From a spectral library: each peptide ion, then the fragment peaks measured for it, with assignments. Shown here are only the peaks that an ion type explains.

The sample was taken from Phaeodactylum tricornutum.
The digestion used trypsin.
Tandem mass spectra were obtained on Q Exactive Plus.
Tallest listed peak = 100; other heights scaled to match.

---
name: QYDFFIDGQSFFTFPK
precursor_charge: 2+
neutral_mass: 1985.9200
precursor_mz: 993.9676
mz_array: [147.115, 201.123, 226.154, 229.117, 235.106, 244.165, 263.102, 264.134, 274.120, 275.101, 292.130, 301.115, 389.144, 390.131, 391.233, 407.156, 410.171, 537.197, 554.218, 683.285, 796.353, 1058.538, 1173.560, 1286.632, 1287.631]
intensity_array: [37, 18, 12, 9, 17, 100, 11, 45, 11, 18, 21, 12, 41, 42, 13, 19, 9, 29, 13, 12, 11, 34, 40, 11, 13]
ann: ["y1", "internal-ID-CO", "y2-H2O", "internal-ID", "internal-SF", "y2", "internal-DF", "a2", "b2-H2O", "b2-NH3", "b2", "internal-DGQ", "b3-H2O", "b3-NH3", "y3", "b3", "internal-DFF", "b4-NH3", "b4", "b5-H2O", "b6-H2O", "y9", "y10", "y11", "y11 isotope"]
Certainty: near certain, 99%

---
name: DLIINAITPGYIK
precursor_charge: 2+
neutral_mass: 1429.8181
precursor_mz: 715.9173
mz_array: [129.102, 130.086, 136.075, 147.112, 155.081, 157.133, 185.128, 186.086, 197.128, 199.180, 200.139, 201.122, 215.138, 227.174, 228.133, 229.117, 260.196, 299.170, 318.143, 342.201, 400.217, 412.257, 419.190, 423.259, 431.227, 577.332, 640.363, 678.380, 791.463, 862.499, 976.543, 1089.626]
intensity_array: [15, 5, 12, 11, 5, 5, 4, 8, 4, 15, 8, 66, 4, 9, 11, 100, 10, 17, 19, 47, 6, 5, 5, 5, 11, 81, 6, 31, 16, 16, 30, 17]
ann: ["y1-H2O", "y1-NH3", "imm(Y)", "y1", "internal-PG", "internal-AI-CO", "internal-AI", "internal-NA", "internal-IT-H2O", "internal-LI-CO", "internal-IN-CO", "a2", "internal-IT", "internal-LI", "internal-IN", "b2", "y2", "internal-INA", "internal-PGY", "b3", "internal-NAIT", "internal-IINA", "internal-TPGY", "y3", "internal-PGYI", "y5", "b6", "y6", "y7", "y8", "y9", "y10"]
Certainty: near certain, 99%

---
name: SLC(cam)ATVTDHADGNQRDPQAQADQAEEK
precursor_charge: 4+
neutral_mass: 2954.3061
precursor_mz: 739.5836
mz_array: [204.079, 232.074, 258.144, 276.154, 333.122, 361.152, 387.186, 405.196, 414.178, 476.231, 587.267, 604.294, 703.309, 719.309, 775.344, 790.359, 808.365, 842.047, 865.723, 866.056, 884.384, 892.908, 893.406, 911.400, 919.071, 919.400, 950.431, 985.941, 989.458, 1054.466, 1111.995, 1162.508, 1212.045, 1214.566]
intensity_array: [72, 65, 65, 55, 59, 43, 28, 16, 20, 27, 29, 40, 20, 31, 20, 44, 26, 44, 35, 66, 25, 44, 64, 17, 51, 100, 37, 61, 24, 37, 17, 44, 17, 61]
ann: ["internal-C(cam)A-CO", "internal-C(cam)A", "y2-H2O", "y2", "internal-C(cam)AT", "b3", "y3-H2O", "y3", "b4-H2O", "y4", "y5-NH3", "y5", "y19+++", "y6", "y21+++", "y7", "y22+++", "y23+++", "y24+++", "y24+++ isotope", "y16-NH3++", "y16++", "y16++ isotope", "b17-NH3++", "y25+++", "y25+++ isotope", "y17++", "y18++", "y9", "y19++", "y20++", "y21++", "y22++", "y11"]
Certainty: near certain, 99%

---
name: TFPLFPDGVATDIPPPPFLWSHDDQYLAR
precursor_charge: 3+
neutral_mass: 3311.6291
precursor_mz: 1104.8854
mz_array: [245.127, 249.123, 270.107, 288.117, 292.165, 328.163, 346.175, 358.211, 369.177, 440.214, 441.248, 455.262, 459.258, 578.330, 588.319, 606.325, 649.368, 650.362, 765.387, 824.395, 872.923, 880.424, 912.452, 921.453, 961.478, 969.977, 1017.477, 1219.609, 1290.590, 1354.172, 1403.678, 1647.783, 1744.846, 1841.891, 1921.914, 1938.951]
intensity_array: [2, 15, 9, 5, 2, 3, 11, 24, 15, 9, 8, 2, 11, 7, 11, 5, 5, 18, 11, 7, 44, 7, 2, 25, 3, 100, 6, 5, 13, 5, 5, 13, 22, 22, 3, 51]
ann: ["internal-FP", "b2", "internal-PDG", "internal-ATD", "internal-PPP", "b3-H2O", "b3", "internal-FPL", "internal-PDGV", "internal-PDGVA", "b4-H2O", "internal-PLFP", "b4", "a5", "b5-H2O", "b5", "internal-PPPPFL", "y5", "y6", "y13++", "y14++", "y7", "y15-H2O++", "y15++", "y16-NH3++", "y16++", "y8", "y21++", "y10", "y24++", "y11", "y13", "y14", "y15", "y16-NH3", "y16"]
Certainty: near certain, 99%

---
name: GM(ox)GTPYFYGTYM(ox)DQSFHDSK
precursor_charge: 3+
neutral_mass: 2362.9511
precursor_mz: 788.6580
mz_array: [198.087, 205.064, 234.146, 262.086, 299.135, 345.123, 349.171, 363.131, 408.190, 486.232, 633.299, 720.330, 830.390, 831.362, 848.387, 963.417, 1001.419, 1001.920, 1046.456, 1110.450, 1209.519, 1210.518, 1273.511, 1310.565, 1431.588, 1530.653, 1594.665, 1677.715]
intensity_array: [47, 100, 55, 35, 17, 19, 35, 33, 73, 46, 20, 36, 32, 25, 27, 35, 13, 21, 32, 22, 18, 21, 13, 14, 35, 24, 24, 16]
ann: ["b3-CH4SO", "b2", "y2", "b3", "b4-CH4SO", "b4-H2O", "y3", "b4", "internal-PYF", "y4", "y5", "y6", "y7-H2O", "y7-NH3", "y7", "y8", "y16++", "y16++ isotope", "y9-CH4SO", "y9", "y10-CH4SO", "y10-CH4SO isotope", "y10", "y11-CH4SO", "y12", "y13-CH4SO", "y13", "y14-CH4SO"]
Certainty: near certain, 99%